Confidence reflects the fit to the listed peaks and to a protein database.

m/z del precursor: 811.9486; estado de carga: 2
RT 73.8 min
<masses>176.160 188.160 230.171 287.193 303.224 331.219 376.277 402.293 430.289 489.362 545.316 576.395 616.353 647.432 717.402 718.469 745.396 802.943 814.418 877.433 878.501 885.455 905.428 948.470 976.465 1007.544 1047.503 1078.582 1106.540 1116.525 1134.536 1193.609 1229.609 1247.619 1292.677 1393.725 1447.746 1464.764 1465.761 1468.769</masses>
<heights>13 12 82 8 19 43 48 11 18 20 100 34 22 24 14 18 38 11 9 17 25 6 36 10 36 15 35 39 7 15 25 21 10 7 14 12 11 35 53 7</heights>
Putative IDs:
  [TMT6plex]-TVDAEC[Carbamidomethyl]AASLK[TMT6plex] [confident, 99%]
Molecular formula: C63[13C]8H121N15[15N]2O23S; Theoretical neutral mass: 1621.8751 Da; Precursor mass error: +4.6 ppm; Explained intensity: 83%; Bond coverage: 10 of 10; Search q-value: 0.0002; Species: Desulfitobacterium hafniense; Order not shown by the fragments: none
Assignments:
| m/z | ion |
|---|---|
| 230.171 | intact tag |
| 303.224 | a_1 |
| 331.219 | b_1 |
| 376.277 | y_1 |
| 402.293 | a_2 |
| 430.289 | b_2 |
| 489.362 | y_2 |
| 545.316 | b_3 |
| 576.395 | y_3 |
| 616.353 | b_4 |
| 647.432 | y_4 |
| 717.402 | a_5 |
| 718.469 | y_5 |
| 745.396 | b_5 |
| 802.943 | precursor-H2O^2+ |
| 877.433 | a_6 |
| 878.501 | y_6 |
| 905.428 | b_6 |
| 948.470 | a_7 |
| 976.465 | b_7 |
| 1007.544 | y_7 |
| 1047.503 | b_8 |
| 1078.582 | y_8 |
| 1106.540 | a_9 |
| 1116.525 | b_9-H2O |
| 1134.536 | b_9 |
| 1193.609 | y_9 |
| 1229.609 | b_10-H2O |
| 1247.619 | b_10 |
| 1292.677 | y_10 |

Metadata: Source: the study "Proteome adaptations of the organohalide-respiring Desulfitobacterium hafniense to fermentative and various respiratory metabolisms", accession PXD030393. The biological source of the sample is Desulfitobacterium hafniense DCB-2. Sample conditions: strain: DCB-2; material: cells; extract: OFF-Gel peptide fraction; fraction: 02. The enzyme used for digestion was trypsin. The mass spectrometer used was Orbitrap Fusion Lumos, with HCD as the fragmentation method.